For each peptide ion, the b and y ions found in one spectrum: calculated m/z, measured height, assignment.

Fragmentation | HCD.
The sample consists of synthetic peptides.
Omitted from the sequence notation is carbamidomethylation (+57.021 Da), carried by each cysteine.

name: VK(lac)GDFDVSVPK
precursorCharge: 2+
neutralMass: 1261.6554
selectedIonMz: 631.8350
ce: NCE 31
peak_mz: [147.113, 244.166, 300.192, 343.234, 357.213, 417.206, 430.266, 460.722, 472.240, 529.334, 582.301, 619.309, 644.361, 734.336, 791.430, 833.404, 906.457, 920.436, 963.478, 1163.594]
rel: [147, 1000, 299, 64, 115, 4, 80, 2, 46, 84, 189, 29, 48, 94, 86, 16, 98, 40, 652, 81]
ion: ["y1+", "y2+", "b2+", "y3+", "b3+", "b7++", "y4+", "b8++", "b4+", "y5+", "y10++", "b5+", "y6+", "b6+", "y7+", "b7+", "y8+", "b8+", "y9+", "y10+"]

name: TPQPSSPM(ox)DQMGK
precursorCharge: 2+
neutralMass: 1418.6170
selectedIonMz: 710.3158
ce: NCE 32
peak_mz: [147.113, 199.108, 204.134, 327.166, 335.175, 411.678, 424.219, 455.194, 463.233, 547.236, 598.283, 659.792, 725.296, 822.348, 909.380, 957.398, 996.412, 1093.465, 1221.524]
rel: [374, 497, 434, 323, 261, 150, 74, 27, 99, 73, 20, 54, 23, 223, 79, 27, 80, 1000, 106]
ion: ["y1+", "b2+", "y2+", "b3+", "y3+", "y7++", "b4+", "y8++", "y4+", "y10++", "b6+", "y12++", "y6+", "y7+", "y8+", "b9+", "y9+", "y10+", "y11+"]

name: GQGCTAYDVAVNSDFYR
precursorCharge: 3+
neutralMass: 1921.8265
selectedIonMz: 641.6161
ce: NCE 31
peak_mz: [175.119, 186.087, 243.129, 338.182, 344.158, 401.180, 485.251, 504.187, 575.224, 600.278, 687.310, 738.288, 801.353, 853.315, 900.421, 952.383, 971.458, 1023.420, 1070.526, 1348.617]
rel: [746, 270, 298, 159, 89, 24, 319, 47, 218, 192, 410, 45, 1000, 392, 363, 73, 326, 178, 32, 10]
ion: ["y1+", "b2+", "y3++", "y2+", "y5++", "y6++", "y3+", "b5+", "b6+", "y4+", "y5+", "b7+", "y6+", "b8+", "y7+", "b9+", "y8+", "b10+", "y9+", "y11+"]

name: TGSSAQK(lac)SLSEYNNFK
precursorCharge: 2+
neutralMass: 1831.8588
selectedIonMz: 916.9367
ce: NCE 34
peak_mz: [147.113, 159.076, 246.108, 294.181, 404.178, 408.224, 522.267, 685.330, 814.373, 819.384, 901.405, 1014.489, 1101.521, 1301.637, 1311.606]
rel: [353, 230, 150, 281, 116, 285, 330, 461, 307, 106, 712, 360, 1000, 529, 165]
ion: ["y1+", "b2+", "b3+", "y2+", "b5+", "y3+", "y4+", "y5+", "y6+", "b8+", "y7+", "y8+", "y9+", "y10+", "b12+"]

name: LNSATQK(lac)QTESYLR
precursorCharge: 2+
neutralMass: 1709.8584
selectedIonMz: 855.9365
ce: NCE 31
peak_mz: [175.119, 228.134, 288.203, 315.166, 386.203, 408.217, 451.266, 487.251, 538.298, 548.785, 615.310, 667.341, 698.857, 768.389, 799.394, 896.447, 1096.563, 1173.575, 1224.622, 1325.670, 1396.707, 1483.739]
rel: [1000, 655, 88, 655, 105, 50, 134, 49, 565, 167, 87, 239, 63, 330, 32, 993, 626, 50, 448, 755, 218, 106]
ion: ["y1+", "b2+", "y2+", "b3+", "b4+", "b7++", "y3+", "b5+", "y4+", "y8++", "b6+", "y5+", "y11++", "y6+", "y13++", "y7+", "y8+", "b10+", "y9+", "y10+", "y11+", "y12+"]